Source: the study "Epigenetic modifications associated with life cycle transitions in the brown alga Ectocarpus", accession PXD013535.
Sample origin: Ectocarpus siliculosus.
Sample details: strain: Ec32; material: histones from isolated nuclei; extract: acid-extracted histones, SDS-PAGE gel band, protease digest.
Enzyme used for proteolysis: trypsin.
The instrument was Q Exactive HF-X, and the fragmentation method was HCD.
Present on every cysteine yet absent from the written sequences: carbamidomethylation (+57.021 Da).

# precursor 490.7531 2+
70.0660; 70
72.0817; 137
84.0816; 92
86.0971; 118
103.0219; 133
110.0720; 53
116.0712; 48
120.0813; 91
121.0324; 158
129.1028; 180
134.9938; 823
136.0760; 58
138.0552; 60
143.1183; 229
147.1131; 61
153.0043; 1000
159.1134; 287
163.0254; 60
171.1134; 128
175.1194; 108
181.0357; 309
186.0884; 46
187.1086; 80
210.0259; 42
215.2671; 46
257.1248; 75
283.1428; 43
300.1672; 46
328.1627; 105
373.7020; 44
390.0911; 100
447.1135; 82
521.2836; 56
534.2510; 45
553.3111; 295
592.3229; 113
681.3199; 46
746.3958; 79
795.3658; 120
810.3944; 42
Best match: AVAM[+15.9949]AFQAR
Certainty: very strong, 99%
PTMs: oxidation on M4
Molecular formula: C42H69N13O12S
Mass error: +0.7 ppm
Bond coverage: 4 of 8
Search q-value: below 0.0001
From protein: 4-hydroxy-3-methylbut-2-enyl diphosphate reductase (IDS, D8LGB8)
Location: 121-129
Taxon: Ectocarpus siliculosus
Ion assignments: 143.1183 (a2) | 72.0817 (immonium V) | 171.1134 (b2) | 592.3229 (y5) | 175.1194 (y1) | 120.0813 (immonium F) | 746.3958 (y7-CH4SO) | 521.2836 (y4) | 810.3944 (y7)
Looks chimeric with: AGGAAVPSPPR [z=2] - 186.0884 (b3) | 257.1248 (b4) | 328.1627 (b5) | 553.3111 (y5)